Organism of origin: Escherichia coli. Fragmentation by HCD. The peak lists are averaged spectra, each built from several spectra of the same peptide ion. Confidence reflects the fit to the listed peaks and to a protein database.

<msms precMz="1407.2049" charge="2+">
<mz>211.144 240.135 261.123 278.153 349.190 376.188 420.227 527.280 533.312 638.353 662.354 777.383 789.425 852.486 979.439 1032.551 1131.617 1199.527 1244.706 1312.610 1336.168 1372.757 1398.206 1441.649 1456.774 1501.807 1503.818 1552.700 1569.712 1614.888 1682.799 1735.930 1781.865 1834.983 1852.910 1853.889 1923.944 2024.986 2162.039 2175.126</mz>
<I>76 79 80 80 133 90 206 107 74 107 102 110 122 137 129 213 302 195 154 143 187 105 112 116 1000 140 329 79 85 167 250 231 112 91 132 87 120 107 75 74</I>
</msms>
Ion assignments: 278.153 (y(2) +MK), 349.190 (y(3) +A), 420.227 (y(4) +A), 533.312 (y(5) +I), 662.354 (y(6) +E), 777.383 (y(7) +D), 979.439 (y(9) +SD), 1199.527 (y(11) +GY), 1312.610 (y(12) +L), 1441.649 (y(13) +E), 1569.712 (y(14) +Q), 1682.799 (y(15) +L), 1781.865 (y(16) +V), 1852.910 (y(17) +A), 1923.944 (y(18) +A), 2024.986 (y(19) +T), 2162.039 (y(20) +H), 1336.168 (y(25)++), 240.135 (b(3) +AAP), 789.425 (b(8)), 1032.551 (b(11) +TAA), 1131.617 (b(12) +V), 1244.706 (b(13) +L), 1372.757 (b(14) +Q), 1501.807 (b(15) +E), 1614.888 (b(16) +L), 1834.983 (b(18) +GY), 1398.206 (precursor-H2O++), 211.144 (PL internal), 1853.889 (y(17) 13C)
Best match: AAPLLGEHTAAVLQELGYSDDEIAAMK [high]
PTMs: none; Calculated mass: 2812.3953 Da; Bond coverage: 19 of 26